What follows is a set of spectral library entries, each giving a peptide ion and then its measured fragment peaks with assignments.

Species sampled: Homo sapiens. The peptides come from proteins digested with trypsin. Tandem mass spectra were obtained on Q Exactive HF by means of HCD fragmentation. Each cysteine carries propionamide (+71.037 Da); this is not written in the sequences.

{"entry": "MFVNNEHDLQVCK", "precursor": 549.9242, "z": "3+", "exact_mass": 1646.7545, "mz_values": [116.071,119.049,120.081,129.102,130.032,130.086,136.076,143.118,147.058,147.112,157.133,173.128,175.086,175.119,183.112,185.128,199.179,201.123,206.100,218.096,219.149,223.107,226.118,239.113,244.128,251.122,254.149,256.092,267.108,272.159,279.117,321.159,483.183,522.765,523.767,556.283,558.284,558.786,576.297,597.225,627.358,630.348,635.796,658.344,658.844,659.345,682.309,685.329,691.321,693.292,710.308,715.357,755.451,758.861,776.399,858.464,870.476,871.481,913.455,950.435,1044.522,1045.533,1115.570,1116.565], "intensity_values": [12,7,41,37,7,11,100,13,18,16,8,36,6,22,7,6,6,18,11,7,8,6,13,8,6,30,7,8,24,8,7,23,11,10,11,8,21,27,6,48,68,15,10,12,14,15,10,10,8,7,32,8,21,8,7,8,16,18,7,7,5,9,8,10], "assignment": ["","","immonium F","y1-H2O","","y1-NH3","","","","y1","","","","","","","","","","","","","","","","a2","","","","","b2","y2","","","","","","","","","","","y10++","","","","","y11++","","","","","","y12++","y6","","","","y7","","","","",""]}
Probability: 99%

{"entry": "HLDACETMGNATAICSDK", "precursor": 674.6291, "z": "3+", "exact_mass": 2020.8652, "mz_values": [147.059,147.113,157.098,157.134,173.129,175.119,185.129,185.165,192.077,201.123,209.104,213.160,223.155,237.124,242.151,251.150,262.139,272.171,284.172,322.188,349.172,366.177,412.175,421.177,437.216,447.236,506.237,517.307,523.141,523.217,593.238,602.243,607.750,611.265,635.281,636.304,707.338,740.305,770.413,773.517,786.379,792.430,794.345,808.391,811.404,823.339,841.339,843.367,879.420,909.381,912.493,913.493,972.386,993.465,1003.522,1025.568,1029.397,1031.413,1032.481,1033.469,1050.495,1137.487,1139.650,1143.478], "intensity_values": [16,19,6,82,8,26,19,17,8,14,41,18,23,7,9,34,13,25,8,34,36,20,18,16,38,18,21,15,7,100,8,13,22,40,14,55,61,42,14,12,15,7,13,83,8,61,52,7,28,29,18,19,8,20,7,18,25,6,7,21,54,15,27,7], "assignment": ["","y1","","internal AI-CO","","","internal AI","","","","","","a2","","","b2","y2","","","","y3","b3","b7-H2O++","b7++","b4","","","","","y4","","","b11++","b5","","y5","y6","b6","","","","","","y7","","b7-H2O","b7","","y8","","","","b8","y9","","","b9","","y10-H2O","y10-NH3","y10","","","b10"]}
Probability: 99%

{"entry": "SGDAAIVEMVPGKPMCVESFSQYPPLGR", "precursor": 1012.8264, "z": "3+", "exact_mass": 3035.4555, "mz_values": [229.119,232.141,256.165,260.088,283.176,286.103,313.116,331.126,342.206,356.156,357.140,360.159,374.167,382.242,384.150,402.161,442.274,470.228,473.240,487.249,497.235,501.232,511.266,515.246,522.304,539.330,614.314,702.394,725.351,743.362,784.387,830.449,856.385,874.393,891.419,913.426,917.482,955.462,973.463,1023.995,1024.512,1032.507,1064.551,1082.044,1082.537,1147.549,1148.565,1151.581,1212.083,1261.637,1262.121,1262.607,1280.624,1282.608,1318.156,1319.172,1362.615,1379.695,1525.666,1553.733,1685.787,1781.840,2064.050,2064.999], "intensity_values": [13,15,7,28,77,7,13,19,6,8,9,21,9,9,35,73,15,11,7,13,11,8,8,42,9,100,14,33,9,20,11,11,7,22,10,13,30,11,8,8,7,97,16,16,25,12,15,28,9,18,33,31,30,6,9,9,7,13,17,15,6,92,23,24], "assignment": ["internal VE","y2","internal AAI","b3","internal PGK","","b4-H2O","b4","","","","internal VEM","a5","internal VPGK","b5-H2O","b5","y4","","internal IVEM","a6","b6-H2O","","internal PGKPM","b6","y5-NH3","y5","b7","y6","b8-H2O","b8","","y7","b9-H2O","b9","y15++","","y8","y16++","b10","y18-NH3++","","y18++","y9","y19++","y19++ M+1","y20++","","y10","y21++","","","y11-H2O","y11","","y23++","","","y12","","y13","","y15","",""]}
Probability: 99%

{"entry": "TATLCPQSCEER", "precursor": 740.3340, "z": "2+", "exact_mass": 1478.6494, "mz_values": [102.056,102.149,102.157,102.268,104.017,121.496,126.056,129.103,130.033,130.087,136.076,138.056,145.098,147.059,147.113,171.078,173.093,175.120,187.145,197.129,204.088,215.139,226.120,228.136,256.130,260.144,268.167,274.141,284.162,288.138,304.161,325.153,341.218,359.231,369.215,387.225,389.189,403.166,430.177,438.238,460.202,498.244,515.270,516.260,543.262,547.224,596.285,607.254,632.397,660.332,690.809,694.285,743.349,805.324,812.418,822.344,901.384,902.374,919.396,1075.420,1076.423,1093.444,1206.533,1307.575], "intensity_values": [2,2,5,2,4,2,2,8,4,2,5,3,9,18,4,3,17,8,6,2,3,4,2,2,23,3,2,16,3,4,5,2,5,2,13,3,2,2,2,3,8,2,2,3,2,9,2,3,4,4,5,8,2,2,2,4,3,4,100,2,2,37,9,5], "assignment": ["immonium E","","","","","","","","","","","","a2","","","","b2","y1","internal TL-CO","internal TL-H2O","","internal TL","internal PQ","","b3-H2O","internal LC-CO","","b3","","internal LC","y2","","","a4","b4-H2O","b4","internal TLC","y6-NH3++","","","y7++","","","","b5-H2O","y8++","","y4","","","","y5","","y6-NH3","","y6","y7-H2O","y7-NH3","y7","","y8-NH3","y8","y9","y10"]}
Probability: 99%

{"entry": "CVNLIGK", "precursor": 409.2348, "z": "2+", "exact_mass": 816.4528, "mz_values": [70.066,72.045,72.082,74.061,84.082,86.061,86.097,86.102,101.108,102.056,104.017,110.072,120.081,129.049,129.103,130.033,130.087,136.076,141.103,143.119,147.059,147.113,154.785,159.113,169.097,171.113,175.055,175.091,175.120,185.094,186.125,187.109,199.181,200.141,201.124,204.135,214.120,228.135,229.101,244.167,246.128,248.160,251.152,262.140,268.129,274.123,317.219,327.205,341.219,353.220,371.139,381.215,388.166,414.213,417.244,430.303,448.219,501.250,532.279,544.349,561.306,590.356,643.412,697.432], "intensity_values": [12,7,12,6,19,3,72,2,2,2,100,6,3,2,25,10,7,2,7,2,17,14,3,13,6,5,2,5,6,2,8,5,5,5,2,35,2,12,5,5,39,3,2,3,7,7,17,3,6,6,2,14,8,2,2,5,4,5,3,16,6,2,2,10], "assignment": ["","","immonium V","","immonium K-NH3","","immonium L/I","","immonium K","","","","","","y1-H2O","","y1-NH3","","","internal IG-CO","a1","y1","","","","internal IG","","","","","y2-H2O","y2-NH3","","internal NL-CO","","y2","internal VN","internal NL","","","a2","","","","","b2","y3","internal VNL","internal NLI","","b3-NH3","","b3","","","y4","","b4","","y5","","","y6",""]}
Probability: 99%